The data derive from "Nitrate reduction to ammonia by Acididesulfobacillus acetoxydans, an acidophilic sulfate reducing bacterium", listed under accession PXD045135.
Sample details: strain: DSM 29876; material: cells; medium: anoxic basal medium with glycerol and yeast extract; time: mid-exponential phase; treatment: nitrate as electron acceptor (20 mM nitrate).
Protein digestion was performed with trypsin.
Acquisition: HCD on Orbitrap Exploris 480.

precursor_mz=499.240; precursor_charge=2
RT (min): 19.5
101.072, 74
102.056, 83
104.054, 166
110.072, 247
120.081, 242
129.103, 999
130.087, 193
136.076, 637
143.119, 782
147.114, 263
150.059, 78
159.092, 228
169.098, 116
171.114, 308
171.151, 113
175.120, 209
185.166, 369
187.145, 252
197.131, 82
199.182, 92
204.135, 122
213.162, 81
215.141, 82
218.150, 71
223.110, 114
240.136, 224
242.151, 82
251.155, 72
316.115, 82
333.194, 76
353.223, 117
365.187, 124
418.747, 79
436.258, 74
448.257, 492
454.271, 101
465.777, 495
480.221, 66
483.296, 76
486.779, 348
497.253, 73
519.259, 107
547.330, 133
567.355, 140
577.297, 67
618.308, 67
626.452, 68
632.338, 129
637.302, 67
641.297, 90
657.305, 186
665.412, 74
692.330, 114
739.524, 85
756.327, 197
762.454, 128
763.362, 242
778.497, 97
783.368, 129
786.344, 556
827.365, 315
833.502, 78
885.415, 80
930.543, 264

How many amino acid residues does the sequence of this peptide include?
Length: 9 residues.

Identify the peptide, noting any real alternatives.
GLADEFM(ox)AK [confident]

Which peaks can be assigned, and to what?
immonium E at 102.056 | immonium M at 104.054 | immonium F at 120.081 | y1-H2O+ at 129.103 | y1-NH3+ at 130.087 | a2+ at 143.119 | y1+ at 147.114 | b2+ at 171.114 | y2+ at 218.150 | b3+ at 242.151 | int(ADE) at 316.115 | y3+ at 365.187 | y4-CH4SO+ at 448.257 | y5-CH4SO+ at 577.297 | y5+ at 641.297 | y6-CH4SO+ at 692.330 | y6+ at 756.327 | y7-CH4SO+ at 763.362 | y7+ at 827.365

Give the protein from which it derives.
FAD dependent oxidoreductase (DEACI_2803, A0A8S0W4I1), residues 5 to 13.

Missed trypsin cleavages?
Missed sites: 0.

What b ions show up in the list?
b2 and b3.